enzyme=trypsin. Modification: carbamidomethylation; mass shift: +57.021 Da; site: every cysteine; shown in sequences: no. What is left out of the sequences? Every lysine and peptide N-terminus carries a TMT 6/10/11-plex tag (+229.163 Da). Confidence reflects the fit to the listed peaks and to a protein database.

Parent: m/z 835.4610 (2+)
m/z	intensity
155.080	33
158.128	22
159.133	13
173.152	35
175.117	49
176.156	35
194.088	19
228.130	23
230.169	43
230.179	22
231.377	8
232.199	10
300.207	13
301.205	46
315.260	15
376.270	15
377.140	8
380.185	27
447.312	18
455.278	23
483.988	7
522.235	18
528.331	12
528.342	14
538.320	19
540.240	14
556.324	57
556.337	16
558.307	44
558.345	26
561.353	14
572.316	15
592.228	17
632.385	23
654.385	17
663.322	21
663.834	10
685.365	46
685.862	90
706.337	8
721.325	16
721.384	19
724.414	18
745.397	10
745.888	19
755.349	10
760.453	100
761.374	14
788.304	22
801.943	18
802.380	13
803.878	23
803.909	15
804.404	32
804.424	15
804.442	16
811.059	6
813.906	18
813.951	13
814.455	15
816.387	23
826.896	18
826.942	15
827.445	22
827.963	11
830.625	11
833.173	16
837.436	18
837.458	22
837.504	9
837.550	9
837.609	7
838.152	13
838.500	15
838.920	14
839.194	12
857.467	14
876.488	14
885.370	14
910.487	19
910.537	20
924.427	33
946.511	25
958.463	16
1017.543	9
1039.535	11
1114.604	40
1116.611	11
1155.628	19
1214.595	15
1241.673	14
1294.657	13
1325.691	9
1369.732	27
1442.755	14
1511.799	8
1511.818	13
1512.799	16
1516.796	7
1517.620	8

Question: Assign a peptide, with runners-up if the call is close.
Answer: APGTPAADQGQAK (0.99)

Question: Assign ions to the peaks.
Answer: 376.270: y1, 447.312: y2, 632.385: y4, 760.453: y5, 946.511: y7, 1017.543: y8, 1114.604: y9, 1369.732: y12, 685.365: y12^2, 301.205: b1, 455.278: b3, 556.324: b4, 724.414: b6, 910.487: b8, 1294.657: b12, 558.345: y3-NH3, 857.467: y6-H2O, 538.320: b4-H2O, 528.331: a4, 826.942: prec-NH3^2, 540.240: internal-PAADQG, 230.169: tag ion, 827.445: prec-NH3^2 isotope

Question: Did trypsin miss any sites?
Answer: There are none.

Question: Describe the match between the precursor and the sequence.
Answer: -7.6 ppm, based on a calculated m/z of 835.4673.